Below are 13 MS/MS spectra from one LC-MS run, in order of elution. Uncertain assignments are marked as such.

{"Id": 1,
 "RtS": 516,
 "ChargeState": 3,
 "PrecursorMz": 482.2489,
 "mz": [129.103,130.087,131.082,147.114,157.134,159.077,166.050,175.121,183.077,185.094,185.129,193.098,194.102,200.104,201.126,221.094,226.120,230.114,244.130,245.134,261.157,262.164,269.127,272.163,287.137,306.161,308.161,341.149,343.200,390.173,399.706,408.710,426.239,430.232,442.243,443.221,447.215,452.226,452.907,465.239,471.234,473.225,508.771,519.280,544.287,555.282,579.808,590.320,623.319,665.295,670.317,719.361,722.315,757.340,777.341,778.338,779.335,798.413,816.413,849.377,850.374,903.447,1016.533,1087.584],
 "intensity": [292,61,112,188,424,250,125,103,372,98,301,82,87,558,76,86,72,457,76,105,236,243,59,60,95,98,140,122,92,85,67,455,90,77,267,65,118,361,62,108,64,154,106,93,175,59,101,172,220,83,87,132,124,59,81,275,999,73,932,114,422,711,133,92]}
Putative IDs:
1. AQSAALSPEAKEDK - almost certain
Calculated mass: 1443.7205 Da; Measured neutral mass: 1443.725 Da
Assigned peaks: 129.103 y1-H2O, 130.087 y1-NH3, 131.082 int(SA-CO), 147.114 y1, 157.134 int(AL-CO), 159.077 int(SA), 183.077 b2-NH3, 185.094 int(SP), 185.129 int(AL), 200.104 b2, 201.126 int(LS), 230.114 int(SAA), 244.130 y2-H2O, 269.127 b3-H2O, 272.163 int(ALS), 287.137 b3, 341.149 b4-NH3, 343.200 int(SAAL), 399.706 y7-H2O²⁺, 408.710 y7²⁺, 426.239 int(PEAK), 443.221 y8-H2O²⁺, 452.226 y8²⁺, 508.771 y9²⁺, 519.280 y4, 544.287 y10²⁺, 555.282 int(PEAKE), 579.808 y11²⁺, 590.320 y5, 623.319 y12²⁺, 719.361 y6, 798.413 y7-H2O, 816.413 y7, 903.447 y8, 1016.533 y9

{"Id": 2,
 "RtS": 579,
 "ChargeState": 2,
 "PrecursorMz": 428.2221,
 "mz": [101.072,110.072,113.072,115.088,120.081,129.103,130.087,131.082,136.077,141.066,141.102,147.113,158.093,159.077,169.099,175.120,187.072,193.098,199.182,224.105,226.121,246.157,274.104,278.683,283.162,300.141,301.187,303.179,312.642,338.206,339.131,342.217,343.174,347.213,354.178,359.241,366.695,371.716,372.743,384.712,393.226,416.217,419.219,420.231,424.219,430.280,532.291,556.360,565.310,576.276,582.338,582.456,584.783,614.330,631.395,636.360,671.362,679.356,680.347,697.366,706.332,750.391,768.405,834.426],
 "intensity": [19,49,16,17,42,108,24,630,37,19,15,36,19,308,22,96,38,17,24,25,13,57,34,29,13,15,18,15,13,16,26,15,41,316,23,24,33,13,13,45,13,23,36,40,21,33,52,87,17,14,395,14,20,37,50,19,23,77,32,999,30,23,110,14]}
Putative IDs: no peptide assigned
Measured neutral mass: 854.430 Da

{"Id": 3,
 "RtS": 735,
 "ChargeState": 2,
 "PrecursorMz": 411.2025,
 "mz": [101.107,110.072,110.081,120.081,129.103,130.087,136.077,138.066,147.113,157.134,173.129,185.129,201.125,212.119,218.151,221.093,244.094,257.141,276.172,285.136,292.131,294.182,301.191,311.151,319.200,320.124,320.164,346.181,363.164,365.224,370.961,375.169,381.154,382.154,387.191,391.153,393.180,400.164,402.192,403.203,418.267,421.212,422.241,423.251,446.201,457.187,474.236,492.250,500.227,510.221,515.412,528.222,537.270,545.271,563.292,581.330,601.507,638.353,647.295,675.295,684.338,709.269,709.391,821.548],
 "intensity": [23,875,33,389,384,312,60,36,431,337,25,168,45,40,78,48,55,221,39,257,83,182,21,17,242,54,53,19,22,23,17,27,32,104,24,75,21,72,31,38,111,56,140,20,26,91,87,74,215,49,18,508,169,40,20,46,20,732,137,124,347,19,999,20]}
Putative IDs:
1. HFDGAFK - almost certain
Calculated mass: 820.3868 Da; Measured neutral mass: 820.390 Da
Assigned peaks: 101.107 Imm-K, 110.072 Imm-H, 120.081 Imm-F, 129.103 y1-H2O, 130.087 y1-NH3, 147.113 y1, 244.094 int(DGA), 257.141 a2, 276.172 y2-H2O, 285.136 b2, 294.182 y2, 320.124 int(FDG), 365.224 y3, 382.154 b3-H2O, 400.164 b3, 422.241 y4, 457.187 b4, 500.227 a5, 528.222 b5, 537.270 y5, 647.295 a6, 675.295 b6, 684.338 y6
Likely interfering peptide: IAGYVTAK [z=2] - 185.129 b2, 218.151 y2, 319.200 y3, 418.267 y4, 581.330 y5, 638.353 y6, 709.391 y7

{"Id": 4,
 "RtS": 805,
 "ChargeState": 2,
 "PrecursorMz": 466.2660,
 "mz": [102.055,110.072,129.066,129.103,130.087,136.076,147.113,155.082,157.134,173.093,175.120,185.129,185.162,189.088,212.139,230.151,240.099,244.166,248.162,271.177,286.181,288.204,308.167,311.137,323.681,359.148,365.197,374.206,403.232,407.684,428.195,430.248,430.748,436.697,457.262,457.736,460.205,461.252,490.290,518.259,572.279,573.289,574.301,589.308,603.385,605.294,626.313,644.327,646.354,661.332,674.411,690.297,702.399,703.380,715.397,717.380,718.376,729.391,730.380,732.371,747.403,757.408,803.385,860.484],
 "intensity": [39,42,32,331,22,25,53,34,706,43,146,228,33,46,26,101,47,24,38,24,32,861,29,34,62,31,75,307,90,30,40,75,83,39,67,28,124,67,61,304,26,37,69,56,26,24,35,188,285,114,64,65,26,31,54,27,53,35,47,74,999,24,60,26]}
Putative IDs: no peptide assigned
Measured neutral mass: 930.517 Da

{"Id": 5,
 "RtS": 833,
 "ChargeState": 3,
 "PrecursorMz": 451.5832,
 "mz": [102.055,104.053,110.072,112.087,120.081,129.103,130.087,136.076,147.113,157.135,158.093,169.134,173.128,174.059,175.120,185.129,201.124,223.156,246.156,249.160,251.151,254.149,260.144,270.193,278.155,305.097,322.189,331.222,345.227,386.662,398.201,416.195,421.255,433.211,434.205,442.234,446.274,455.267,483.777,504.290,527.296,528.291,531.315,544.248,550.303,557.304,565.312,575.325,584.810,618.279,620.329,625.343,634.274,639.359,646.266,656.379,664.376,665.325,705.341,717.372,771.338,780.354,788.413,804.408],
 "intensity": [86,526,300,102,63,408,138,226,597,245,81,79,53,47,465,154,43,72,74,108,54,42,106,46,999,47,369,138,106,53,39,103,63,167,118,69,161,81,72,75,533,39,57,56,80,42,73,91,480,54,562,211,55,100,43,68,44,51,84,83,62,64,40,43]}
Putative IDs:
1. IADSGPGVPIDRR - almost certain
Calculated mass: 1351.7208 Da; Measured neutral mass: 1351.728 Da
Assigned peaks: 112.087 Imm-R-NH3, 157.135 a2, 158.093 y1-NH3, 175.120 y1, 185.129 b2, 254.149 int(PGV), 331.222 y2, 455.267 y8²⁺, 483.777 y9²⁺, 527.296 y10²⁺, 584.810 y11²⁺, 620.329 y12²⁺, 639.359 y5-NH3
Likely interfering peptide: HILGEDDETVAR [z=3] - 246.156 y2, 251.151 b2, 345.227 y3, 421.255 b4, 446.274 y4, 550.303 b5, 665.325 b6, 780.354 b7

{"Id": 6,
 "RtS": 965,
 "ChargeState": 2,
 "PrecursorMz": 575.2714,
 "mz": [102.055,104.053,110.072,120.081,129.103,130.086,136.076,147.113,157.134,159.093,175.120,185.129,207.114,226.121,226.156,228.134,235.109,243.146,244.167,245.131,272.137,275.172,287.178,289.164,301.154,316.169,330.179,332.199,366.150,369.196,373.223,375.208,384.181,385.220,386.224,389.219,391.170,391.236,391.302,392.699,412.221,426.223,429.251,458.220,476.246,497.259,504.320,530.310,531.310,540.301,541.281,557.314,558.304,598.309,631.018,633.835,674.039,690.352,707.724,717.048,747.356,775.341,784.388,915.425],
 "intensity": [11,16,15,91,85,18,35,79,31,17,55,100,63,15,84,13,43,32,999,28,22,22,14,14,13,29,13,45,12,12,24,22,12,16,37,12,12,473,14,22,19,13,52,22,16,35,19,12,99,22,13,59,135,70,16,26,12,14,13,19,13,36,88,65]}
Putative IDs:
1. AYMWTAHNR - almost certain
Calculated mass: 1148.5185 Da; Measured neutral mass: 1148.528 Da
Assigned peaks: 104.053 Imm-M, 110.072 Imm-H, 136.076 Imm-Y, 159.093 Imm-W, 175.120 y1, 207.114 a2, 235.109 b2, 272.137 y2-NH3, 289.164 y2, 366.150 b3, 384.181 y6-NH3²⁺, 392.699 y6²⁺, 426.223 y3, 458.220 y7²⁺, 497.259 y4, 598.309 y5, 784.388 y6, 915.425 y7

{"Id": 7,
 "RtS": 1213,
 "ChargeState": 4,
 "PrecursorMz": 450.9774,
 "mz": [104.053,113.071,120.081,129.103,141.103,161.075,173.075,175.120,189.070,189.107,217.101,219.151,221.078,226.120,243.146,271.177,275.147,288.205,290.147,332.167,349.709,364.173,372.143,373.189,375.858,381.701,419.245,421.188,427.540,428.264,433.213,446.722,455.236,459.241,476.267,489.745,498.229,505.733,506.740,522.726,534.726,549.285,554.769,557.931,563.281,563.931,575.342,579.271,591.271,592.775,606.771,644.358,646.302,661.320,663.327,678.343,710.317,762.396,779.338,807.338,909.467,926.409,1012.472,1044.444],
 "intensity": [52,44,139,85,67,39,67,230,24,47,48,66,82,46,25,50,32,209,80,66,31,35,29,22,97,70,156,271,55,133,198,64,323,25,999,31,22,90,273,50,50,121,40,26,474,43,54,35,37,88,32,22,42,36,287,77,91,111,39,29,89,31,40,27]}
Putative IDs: unassigned
Measured neutral mass: 1799.880 Da

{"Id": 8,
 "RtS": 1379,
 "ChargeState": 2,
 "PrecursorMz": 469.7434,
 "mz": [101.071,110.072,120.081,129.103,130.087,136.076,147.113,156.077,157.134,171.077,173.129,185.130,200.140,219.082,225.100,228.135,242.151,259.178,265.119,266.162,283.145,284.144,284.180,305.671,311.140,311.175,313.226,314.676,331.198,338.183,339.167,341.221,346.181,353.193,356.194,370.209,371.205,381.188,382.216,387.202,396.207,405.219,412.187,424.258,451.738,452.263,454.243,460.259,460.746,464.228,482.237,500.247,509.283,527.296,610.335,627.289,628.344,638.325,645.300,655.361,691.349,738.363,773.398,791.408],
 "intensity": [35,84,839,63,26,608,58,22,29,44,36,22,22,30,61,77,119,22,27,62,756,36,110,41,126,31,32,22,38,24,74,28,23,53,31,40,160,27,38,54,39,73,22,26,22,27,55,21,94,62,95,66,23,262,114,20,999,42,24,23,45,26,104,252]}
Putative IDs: no confident match
Measured neutral mass: 937.472 Da

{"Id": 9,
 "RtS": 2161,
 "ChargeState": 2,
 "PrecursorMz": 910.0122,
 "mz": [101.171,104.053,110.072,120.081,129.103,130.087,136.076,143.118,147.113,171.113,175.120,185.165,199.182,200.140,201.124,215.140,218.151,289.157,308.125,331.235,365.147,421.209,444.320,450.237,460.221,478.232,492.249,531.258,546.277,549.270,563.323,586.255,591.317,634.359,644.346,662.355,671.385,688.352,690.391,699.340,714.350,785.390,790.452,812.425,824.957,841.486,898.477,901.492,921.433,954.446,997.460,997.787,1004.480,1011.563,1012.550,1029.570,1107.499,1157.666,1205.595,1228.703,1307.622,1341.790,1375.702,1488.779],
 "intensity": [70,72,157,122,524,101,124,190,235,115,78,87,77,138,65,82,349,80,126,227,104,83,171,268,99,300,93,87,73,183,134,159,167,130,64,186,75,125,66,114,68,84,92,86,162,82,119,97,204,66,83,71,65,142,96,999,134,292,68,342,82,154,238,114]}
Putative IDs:
1. GISGYLAKPLEMDILAK - almost certain
Calculated mass: 1817.9961 Da; Measured neutral mass: 1818.010 Da
Assigned peaks: 104.053 Imm-M, 129.103 y1-H2O, 130.087 y1-NH3, 136.076 Imm-Y, 143.118 a2, 147.113 y1, 171.113 b2, 200.140 y2-H2O, 201.124 y2-NH3, 218.151 y2, 308.125 int(SGY), 331.235 y3, 421.209 int(ISGY), 444.320 y4, 450.237 a5, 460.221 b5-H2O, 478.232 b5, 563.323 a6, 586.255 int(PLEMD), 591.317 b6, 634.359 a7, 644.346 b7-H2O, 662.355 b7, 688.352 b13²⁺, 690.391 y6, 699.340 int(PLEMDI), 790.452 b8, 824.957 y15²⁺, 901.492 prec-NH3²⁺, 1011.563 y9-H2O, 1012.550 y9-NH3, 1029.570 y9, 1157.666 y10, 1228.703 y11, 1341.790 y12, 1375.702 b13, 1488.779 b14

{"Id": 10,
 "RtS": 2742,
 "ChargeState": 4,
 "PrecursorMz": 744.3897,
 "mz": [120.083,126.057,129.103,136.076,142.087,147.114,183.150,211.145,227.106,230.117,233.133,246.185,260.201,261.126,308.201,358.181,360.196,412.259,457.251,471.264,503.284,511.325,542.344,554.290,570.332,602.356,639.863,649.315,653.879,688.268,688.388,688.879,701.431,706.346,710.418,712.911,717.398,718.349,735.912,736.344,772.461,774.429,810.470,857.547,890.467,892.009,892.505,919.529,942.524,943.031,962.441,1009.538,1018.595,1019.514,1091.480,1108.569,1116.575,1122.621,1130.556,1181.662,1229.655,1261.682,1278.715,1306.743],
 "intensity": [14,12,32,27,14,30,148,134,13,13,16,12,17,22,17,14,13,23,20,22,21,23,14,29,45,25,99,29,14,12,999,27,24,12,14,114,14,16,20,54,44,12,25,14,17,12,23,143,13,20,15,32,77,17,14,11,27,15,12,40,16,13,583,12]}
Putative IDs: no peptide assigned
Measured neutral mass: 2973.530 Da
A peptide near this m/z would explain some peaks: LPPYVFAVVNELK [z=2] - 147.114 y1, 211.145 b2, 471.264 b4, 503.284 y4, 570.332 b5, 717.398 b6, 772.461 y7, 919.529 y8, 1018.595 y9, 1181.662 y10, 1229.655 b11, 1278.715 y11

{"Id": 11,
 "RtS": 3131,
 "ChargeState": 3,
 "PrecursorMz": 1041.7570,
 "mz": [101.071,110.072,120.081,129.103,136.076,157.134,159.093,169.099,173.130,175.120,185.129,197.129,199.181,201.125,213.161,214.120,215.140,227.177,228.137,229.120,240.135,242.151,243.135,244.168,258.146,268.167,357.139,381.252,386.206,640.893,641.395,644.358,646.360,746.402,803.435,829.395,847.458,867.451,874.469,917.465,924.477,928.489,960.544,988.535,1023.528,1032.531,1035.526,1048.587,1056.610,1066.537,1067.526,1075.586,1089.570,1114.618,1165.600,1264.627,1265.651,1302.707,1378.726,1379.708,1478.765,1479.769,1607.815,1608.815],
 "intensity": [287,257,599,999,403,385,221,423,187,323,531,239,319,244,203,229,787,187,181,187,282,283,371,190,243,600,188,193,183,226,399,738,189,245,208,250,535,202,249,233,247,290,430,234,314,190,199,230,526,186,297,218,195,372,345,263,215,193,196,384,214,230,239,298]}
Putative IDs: unassigned
Measured neutral mass: 3122.249 Da

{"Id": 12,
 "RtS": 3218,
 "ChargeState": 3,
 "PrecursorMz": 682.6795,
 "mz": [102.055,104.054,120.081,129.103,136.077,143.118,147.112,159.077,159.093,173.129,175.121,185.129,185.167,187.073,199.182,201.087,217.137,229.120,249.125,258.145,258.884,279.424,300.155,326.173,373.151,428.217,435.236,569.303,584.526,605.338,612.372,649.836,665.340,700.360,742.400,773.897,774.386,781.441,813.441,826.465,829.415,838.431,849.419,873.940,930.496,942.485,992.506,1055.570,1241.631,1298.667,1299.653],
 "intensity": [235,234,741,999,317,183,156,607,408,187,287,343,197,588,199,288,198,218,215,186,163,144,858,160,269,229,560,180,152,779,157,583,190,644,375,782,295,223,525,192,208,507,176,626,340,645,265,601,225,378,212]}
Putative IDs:
1. DALAEFTGWLEAHGLPYR - almost certain
Calculated mass: 2045.0007 Da; Measured neutral mass: 2045.017 Da
Assigned peaks: 102.055 Imm-E, 120.081 Imm-F, 136.077 Imm-Y, 159.077 a2, 159.093 Imm-W, 175.121 y1, 185.129 int(AL), 187.073 b2, 201.087 int(AE), 249.125 int(FT), 300.155 b3, 435.236 y3, 605.338 y5, 649.836 y11²⁺, 700.360 y12²⁺, 742.400 y6, 773.897 y13²⁺, 813.441 y7, 829.415 y14-H2O²⁺, 838.431 y14²⁺, 873.940 y15²⁺, 942.485 y8, 1055.570 y9, 1241.631 y10, 1298.667 y11

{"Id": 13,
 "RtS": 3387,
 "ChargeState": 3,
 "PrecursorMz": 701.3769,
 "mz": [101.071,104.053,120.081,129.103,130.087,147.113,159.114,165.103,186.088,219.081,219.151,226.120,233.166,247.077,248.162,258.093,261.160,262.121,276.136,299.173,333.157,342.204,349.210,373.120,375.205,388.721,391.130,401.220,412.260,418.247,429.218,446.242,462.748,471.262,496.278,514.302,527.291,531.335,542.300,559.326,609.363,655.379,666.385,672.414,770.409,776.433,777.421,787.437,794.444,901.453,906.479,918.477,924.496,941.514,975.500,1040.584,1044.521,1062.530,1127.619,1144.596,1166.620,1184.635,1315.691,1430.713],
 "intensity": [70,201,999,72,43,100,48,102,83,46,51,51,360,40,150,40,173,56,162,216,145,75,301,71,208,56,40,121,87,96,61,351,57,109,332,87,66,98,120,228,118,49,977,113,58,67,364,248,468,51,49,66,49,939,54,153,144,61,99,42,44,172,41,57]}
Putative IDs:
1. LFNALLDMGSVFQGLFTTK - almost certain
Calculated mass: 2101.0918 Da; Measured neutral mass: 2101.109 Da
Assigned peaks: 101.071 Imm-Q, 104.053 Imm-M, 120.081 Imm-F, 129.103 y1-H2O, 130.087 y1-NH3, 147.113 y1, 186.088 int(NA), 219.081 int(DM-CO), 233.166 a2, 247.077 int(DM), 248.162 y2, 261.160 b2, 262.121 int(FN), 276.136 int(FQ), 299.173 int(NAL), 333.157 int(FNA), 342.204 int(LLD), 349.210 y3, 375.205 b3, 388.721 y7-H2O²⁺, 391.130 int(DMGS), 412.260 int(NALL), 418.247 a4, 429.218 b4-NH3, 446.242 b4, 462.748 y8-NH3²⁺, 471.262 y8²⁺, 496.278 y4, 531.335 a5, 542.300 b5-NH3, 559.326 b5, 609.363 y5, 655.379 b6-NH3, 666.385 y6, 672.414 b6, 770.409 b7-NH3, 776.433 y7-H2O, 777.421 y7-NH3, 787.437 b7, 794.444 y7, 901.453 b8-NH3, 918.477 b8, 924.496 y8-NH3, 941.514 y8, 975.500 b9, 1040.584 y9, 1044.521 b10-H2O, 1062.530 b10, 1127.619 y10, 1166.620 y11-H2O, 1184.635 y11, 1430.713 y13

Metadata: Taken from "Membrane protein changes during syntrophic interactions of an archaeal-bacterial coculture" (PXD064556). The study covers Nitratidesulfovibrio vulgaris str. Hildenborough and Methanococcus maripaludis S2. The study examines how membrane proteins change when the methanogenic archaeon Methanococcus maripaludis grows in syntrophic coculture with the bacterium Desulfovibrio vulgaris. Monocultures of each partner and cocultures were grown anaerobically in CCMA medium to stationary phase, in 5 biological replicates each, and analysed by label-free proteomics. Recorded for this sample: material: whole cells; medium: CCMA medium, anaerobic, 37 °C; time: stationary phase. The protease used was trypsin. Which instrument and fragmentation? Orbitrap Exploris 480 and HCD.